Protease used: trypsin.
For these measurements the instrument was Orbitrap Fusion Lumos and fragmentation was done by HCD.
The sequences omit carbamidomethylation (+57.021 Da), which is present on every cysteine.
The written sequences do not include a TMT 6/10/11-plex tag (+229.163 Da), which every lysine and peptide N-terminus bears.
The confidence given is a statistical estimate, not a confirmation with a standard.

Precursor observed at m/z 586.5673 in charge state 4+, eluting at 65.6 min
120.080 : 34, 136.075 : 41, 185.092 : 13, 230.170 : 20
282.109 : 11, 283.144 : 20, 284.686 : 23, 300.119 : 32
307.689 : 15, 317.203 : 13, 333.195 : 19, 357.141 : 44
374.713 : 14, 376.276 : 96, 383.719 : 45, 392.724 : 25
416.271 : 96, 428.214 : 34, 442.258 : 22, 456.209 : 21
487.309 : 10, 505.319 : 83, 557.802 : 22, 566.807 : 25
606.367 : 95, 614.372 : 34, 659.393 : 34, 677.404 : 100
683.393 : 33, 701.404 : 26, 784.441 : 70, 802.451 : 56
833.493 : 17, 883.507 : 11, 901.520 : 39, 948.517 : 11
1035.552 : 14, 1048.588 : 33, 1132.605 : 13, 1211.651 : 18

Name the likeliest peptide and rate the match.
SVPTSTVFYPSDGVATEK
Chance of being right: 0.99
Lower-ranked matches: none

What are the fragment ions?
| m/z | ion |
|---|---|
| 120.08 | F immonium |
| 136.08 | Y immonium |
| 185.09 | internal-PS |
| 230.17 | whole tag |
| 282.11 | internal-PSD-18 |
| 300.12 | internal-PSD |
| 317.20 | b(1) |
| 357.14 | internal-PSDG |
| 376.28 | y(1) |
| 416.27 | b(2) |
| 456.21 | internal-PSDGV |
| 487.31 | y(2)-18 |
| 505.32 | y(2) |
| 557.80 | y(9)-18^2 |
| 566.81 | y(9)^2 |
| 606.37 | y(3) |
| 614.37 | b(4) |
| 659.39 | y(4)-18 |
| 677.40 | y(4) |
| 683.39 | b(5)-18 |
| 701.40 | b(5) |
| 784.44 | b(6)-18 |
| 802.45 | b(6) |
| 833.49 | y(6) |
| 883.51 | b(7)-18 |
| 901.52 | b(7) |
| 948.52 | y(7) |
| 1035.55 | y(8) |
| 1048.59 | b(8) |
| 1132.61 | y(9) |
| 1211.65 | b(9) |

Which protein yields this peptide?
Transketolase (TKT, P29401), residues 439 to 456.

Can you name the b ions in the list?
b1, b2, b4, b5, b6, b7, b8 and b9.